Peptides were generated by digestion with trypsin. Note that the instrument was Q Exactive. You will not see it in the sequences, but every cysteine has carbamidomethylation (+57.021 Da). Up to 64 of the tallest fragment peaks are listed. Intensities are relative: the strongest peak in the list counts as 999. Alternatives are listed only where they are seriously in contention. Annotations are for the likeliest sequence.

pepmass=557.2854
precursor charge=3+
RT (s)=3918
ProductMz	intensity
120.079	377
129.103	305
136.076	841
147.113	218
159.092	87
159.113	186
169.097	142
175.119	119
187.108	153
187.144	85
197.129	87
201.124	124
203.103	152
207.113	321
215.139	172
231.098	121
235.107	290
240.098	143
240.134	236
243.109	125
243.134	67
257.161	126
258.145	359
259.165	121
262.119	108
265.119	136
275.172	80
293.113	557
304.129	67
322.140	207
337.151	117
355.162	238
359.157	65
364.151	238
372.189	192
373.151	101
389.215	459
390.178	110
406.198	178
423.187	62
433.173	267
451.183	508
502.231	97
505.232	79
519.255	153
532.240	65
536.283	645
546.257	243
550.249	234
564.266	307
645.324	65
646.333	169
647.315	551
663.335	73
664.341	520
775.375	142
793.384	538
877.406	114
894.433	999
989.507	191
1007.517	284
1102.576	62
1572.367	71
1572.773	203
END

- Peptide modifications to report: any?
  The answer is no.

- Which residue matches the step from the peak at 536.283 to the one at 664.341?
  For a gap of 128.058, the match is glutamine (Q), with residue mass 128.059.

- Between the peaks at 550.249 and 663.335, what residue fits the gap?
  The gap comes to 113.086. The residue that fits is leucine or isoleucine (L/I), residue mass 113.084.

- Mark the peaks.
  120.079 is immonium F | 129.103 is y1-H2O+ | 136.076 is immonium Y | 147.113 is y1+ | 159.113 is a2+ | 169.097 is b2-H2O+ | 187.108 is b2+ | 187.144 is LT-CO internal | 197.129 is LT-H2O internal | 203.103 is TE-CO internal | 207.113 is AY-CO internal | 215.139 is LT internal | 231.098 is TE internal | 235.107 is AY internal | 240.134 is b3-H2O+ | 243.109 is NQ internal | 243.134 is EI internal | 257.161 is y2-H2O+ | 258.145 is b3+ | 262.119 is FN internal | 265.119 is YE-CO internal | 275.172 is y2+ | 293.113 is YE internal | 304.129 is SAY-H2O internal | 322.140 is SAY internal | 359.157 is TEQ internal | 364.151 is AYE internal | 372.189 is y3-NH3+ | 389.215 is y3+ | 390.178 is QFN internal | 406.198 is YEI internal | 451.183 is SAYE internal | 519.255 is y4-NH3+ | 532.240 is b5-H2O+ | 536.283 is y4+ | 550.249 is b5+ | 645.324 is b6-H2O+ | 647.315 is y5-NH3+ | 663.335 is b6+ | 664.341 is y5+ | 775.375 is y6-H2O+ | 793.384 is y6+ | 877.406 is y7-NH3+ | 894.433 is y7+ | 989.507 is y8-H2O+ | 1007.517 is y8+

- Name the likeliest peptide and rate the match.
  VSAYEILTEQFNQK (99%)

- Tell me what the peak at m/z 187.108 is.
  m/z 187.108 is identified as b2+, representing the first 2 residues (VS), charge 1+.

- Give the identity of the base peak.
  Assignment for m/z 894.433: y7+, i.e. the last 7 residues (TEQFNQK), charge 1+.

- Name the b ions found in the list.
  b2, b3, b5 and b6.